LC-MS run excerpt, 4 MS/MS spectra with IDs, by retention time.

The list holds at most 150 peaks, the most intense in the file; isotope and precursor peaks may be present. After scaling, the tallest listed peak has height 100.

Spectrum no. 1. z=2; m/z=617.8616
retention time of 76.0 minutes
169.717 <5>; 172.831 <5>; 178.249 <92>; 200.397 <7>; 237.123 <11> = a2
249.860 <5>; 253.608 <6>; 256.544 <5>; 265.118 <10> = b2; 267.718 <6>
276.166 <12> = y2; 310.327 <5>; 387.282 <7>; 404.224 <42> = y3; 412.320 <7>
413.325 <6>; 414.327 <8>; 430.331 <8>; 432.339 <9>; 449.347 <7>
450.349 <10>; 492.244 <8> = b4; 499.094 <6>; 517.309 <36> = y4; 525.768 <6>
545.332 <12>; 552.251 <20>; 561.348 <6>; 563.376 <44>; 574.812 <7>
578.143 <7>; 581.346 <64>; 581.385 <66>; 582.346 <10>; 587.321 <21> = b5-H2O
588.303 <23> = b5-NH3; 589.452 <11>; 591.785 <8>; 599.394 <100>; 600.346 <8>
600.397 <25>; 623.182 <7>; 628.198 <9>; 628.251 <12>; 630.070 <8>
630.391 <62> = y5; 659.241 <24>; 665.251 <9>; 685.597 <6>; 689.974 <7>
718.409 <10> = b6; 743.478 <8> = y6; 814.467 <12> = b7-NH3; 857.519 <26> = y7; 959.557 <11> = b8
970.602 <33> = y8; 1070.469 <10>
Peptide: TYLNILLQTR [high]
Chemical formula: C56H95N15O16
Matched intensity: 32%
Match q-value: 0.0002
Protein match: Serine/threonine-protein phosphatase 1 regulatory subunit 10 (PPP1R10, Q96QC0)
Measured neutral mass: 1233.709 Da

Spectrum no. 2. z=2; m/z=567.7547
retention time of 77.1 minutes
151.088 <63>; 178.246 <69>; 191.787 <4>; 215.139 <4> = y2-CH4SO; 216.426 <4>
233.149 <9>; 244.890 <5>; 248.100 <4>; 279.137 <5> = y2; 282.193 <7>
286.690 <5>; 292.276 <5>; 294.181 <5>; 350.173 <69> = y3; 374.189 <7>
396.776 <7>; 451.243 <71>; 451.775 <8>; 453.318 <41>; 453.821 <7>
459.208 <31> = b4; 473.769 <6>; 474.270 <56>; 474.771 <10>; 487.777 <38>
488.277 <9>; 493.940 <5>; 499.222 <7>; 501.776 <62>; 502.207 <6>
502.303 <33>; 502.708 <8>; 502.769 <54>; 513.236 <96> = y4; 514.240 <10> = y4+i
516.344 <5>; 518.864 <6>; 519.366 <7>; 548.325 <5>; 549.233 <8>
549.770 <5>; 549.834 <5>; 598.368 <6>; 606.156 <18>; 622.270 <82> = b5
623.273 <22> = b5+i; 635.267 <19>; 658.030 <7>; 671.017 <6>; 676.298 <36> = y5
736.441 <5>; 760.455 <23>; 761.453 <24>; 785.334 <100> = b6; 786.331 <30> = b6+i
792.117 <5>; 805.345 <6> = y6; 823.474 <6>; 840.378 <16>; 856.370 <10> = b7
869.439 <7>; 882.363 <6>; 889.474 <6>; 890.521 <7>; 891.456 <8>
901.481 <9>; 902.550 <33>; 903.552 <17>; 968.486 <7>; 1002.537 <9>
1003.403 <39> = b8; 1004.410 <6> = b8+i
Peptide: SEIEYYAM[Oxidation]L [high]
Chemical formula: C51H75N9O18S
Matched intensity: 38%
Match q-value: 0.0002
Protein match: Large ribosomal subunit protein eL30 (RPL30, P62888)
Measured neutral mass: 1133.495 Da

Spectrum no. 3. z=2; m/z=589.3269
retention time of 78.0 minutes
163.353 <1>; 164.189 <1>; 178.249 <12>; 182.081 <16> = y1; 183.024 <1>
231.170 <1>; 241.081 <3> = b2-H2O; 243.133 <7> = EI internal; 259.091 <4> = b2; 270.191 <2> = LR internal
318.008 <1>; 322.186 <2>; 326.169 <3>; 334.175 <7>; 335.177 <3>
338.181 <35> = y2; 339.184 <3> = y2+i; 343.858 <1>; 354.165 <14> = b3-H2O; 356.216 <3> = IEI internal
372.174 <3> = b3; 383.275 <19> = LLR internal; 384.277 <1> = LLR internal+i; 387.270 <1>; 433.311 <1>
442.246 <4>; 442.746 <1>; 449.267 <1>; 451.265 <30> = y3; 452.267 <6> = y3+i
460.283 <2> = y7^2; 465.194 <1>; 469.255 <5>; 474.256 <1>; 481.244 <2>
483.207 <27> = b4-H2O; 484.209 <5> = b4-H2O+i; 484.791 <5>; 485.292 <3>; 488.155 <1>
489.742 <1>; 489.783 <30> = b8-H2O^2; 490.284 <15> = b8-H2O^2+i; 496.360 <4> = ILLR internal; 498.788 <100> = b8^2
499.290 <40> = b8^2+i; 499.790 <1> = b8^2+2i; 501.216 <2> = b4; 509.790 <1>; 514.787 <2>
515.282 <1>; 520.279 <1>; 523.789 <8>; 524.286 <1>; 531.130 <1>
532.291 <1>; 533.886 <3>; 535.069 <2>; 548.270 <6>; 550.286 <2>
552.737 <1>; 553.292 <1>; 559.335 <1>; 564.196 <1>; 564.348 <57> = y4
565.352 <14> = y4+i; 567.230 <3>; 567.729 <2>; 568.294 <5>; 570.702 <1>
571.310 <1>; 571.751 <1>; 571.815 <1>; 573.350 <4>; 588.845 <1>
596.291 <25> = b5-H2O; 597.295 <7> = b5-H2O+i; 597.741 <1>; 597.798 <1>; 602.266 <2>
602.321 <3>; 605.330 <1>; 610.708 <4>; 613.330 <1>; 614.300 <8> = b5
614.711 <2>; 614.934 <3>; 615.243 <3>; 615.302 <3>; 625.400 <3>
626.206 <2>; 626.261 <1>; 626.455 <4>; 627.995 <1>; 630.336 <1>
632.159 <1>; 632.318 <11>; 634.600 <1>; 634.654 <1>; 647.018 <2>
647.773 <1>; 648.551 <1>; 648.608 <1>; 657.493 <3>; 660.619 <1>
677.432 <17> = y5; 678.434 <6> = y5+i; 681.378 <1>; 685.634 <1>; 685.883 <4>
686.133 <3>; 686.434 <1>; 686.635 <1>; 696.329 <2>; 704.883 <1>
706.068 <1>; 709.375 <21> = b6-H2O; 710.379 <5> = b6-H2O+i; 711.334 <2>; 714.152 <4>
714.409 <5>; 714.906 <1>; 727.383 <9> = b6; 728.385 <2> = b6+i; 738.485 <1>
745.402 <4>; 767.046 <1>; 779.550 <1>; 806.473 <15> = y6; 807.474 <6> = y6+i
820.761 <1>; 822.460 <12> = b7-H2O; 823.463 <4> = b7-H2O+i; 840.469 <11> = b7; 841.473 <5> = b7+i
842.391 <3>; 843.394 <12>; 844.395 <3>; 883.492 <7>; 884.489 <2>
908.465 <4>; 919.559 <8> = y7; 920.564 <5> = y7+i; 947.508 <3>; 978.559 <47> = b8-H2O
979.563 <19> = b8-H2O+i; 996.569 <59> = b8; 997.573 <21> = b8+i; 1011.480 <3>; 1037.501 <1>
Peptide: EEIEILLRY [high]
Chemical formula: C54H88N12O17
Matched intensity: 75%
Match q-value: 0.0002
Measured neutral mass: 1176.639 Da
Apparently also in the isolation window: AAEYLYFFR (2+, m/z 590.30): y2 322.186, y3 469.255, b5 548.270, y4 632.318, b6 711.334, y5 745.402, y6 908.465, y7 1037.501

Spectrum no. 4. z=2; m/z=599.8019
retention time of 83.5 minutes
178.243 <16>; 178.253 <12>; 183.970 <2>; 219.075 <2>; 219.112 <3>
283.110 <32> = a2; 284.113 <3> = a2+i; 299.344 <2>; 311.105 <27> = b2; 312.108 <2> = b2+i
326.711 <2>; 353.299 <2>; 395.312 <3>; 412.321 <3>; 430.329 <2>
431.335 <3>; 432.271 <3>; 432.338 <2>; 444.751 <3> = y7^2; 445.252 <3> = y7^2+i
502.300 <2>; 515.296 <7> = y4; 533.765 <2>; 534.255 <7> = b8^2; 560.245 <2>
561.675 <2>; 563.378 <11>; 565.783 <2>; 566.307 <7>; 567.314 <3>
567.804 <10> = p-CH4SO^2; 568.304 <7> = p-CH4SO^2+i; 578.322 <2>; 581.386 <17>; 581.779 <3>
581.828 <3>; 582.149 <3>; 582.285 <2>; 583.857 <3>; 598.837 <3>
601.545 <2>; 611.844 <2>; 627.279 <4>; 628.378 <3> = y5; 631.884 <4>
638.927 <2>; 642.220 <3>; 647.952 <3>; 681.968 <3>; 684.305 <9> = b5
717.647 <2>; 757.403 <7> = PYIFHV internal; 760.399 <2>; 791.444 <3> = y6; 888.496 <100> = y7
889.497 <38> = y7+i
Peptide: M[Oxidation]YPYIFHVL [high]
Chemical formula: C60H83N11O13S
Matched intensity: 63%
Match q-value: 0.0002
Protein match: Constitutive coactivator of PPAR-gamma-like protein 1 (FAM120A, Q9NZB2)
Measured neutral mass: 1197.589 Da

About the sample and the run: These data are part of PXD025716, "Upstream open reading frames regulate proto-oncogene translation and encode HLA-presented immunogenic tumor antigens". The sample was sourced from Homo sapiens. Immunopeptidome study searching for HLA class I ligands derived from upstream open reading frames (uORFs) in malignant and benign tissues to find tumor-associated antigens. This deposit holds only benign CD34-enriched hematopoietic progenitor cells from five donors, each measured in 3 to 5 technical replicate injections. Sample conditions: material: CD34-enriched hematopoietic progenitor cells from mobilized blood; clinical group: benign (no hematological malignancy); extract: HLA class I peptides (W6/32 immunoaffinity); method: nano-LC-MS/MS, Orbitrap Fusion Lumos, CID, positive. No protease was added before measurement. The method of fragmentation was CID.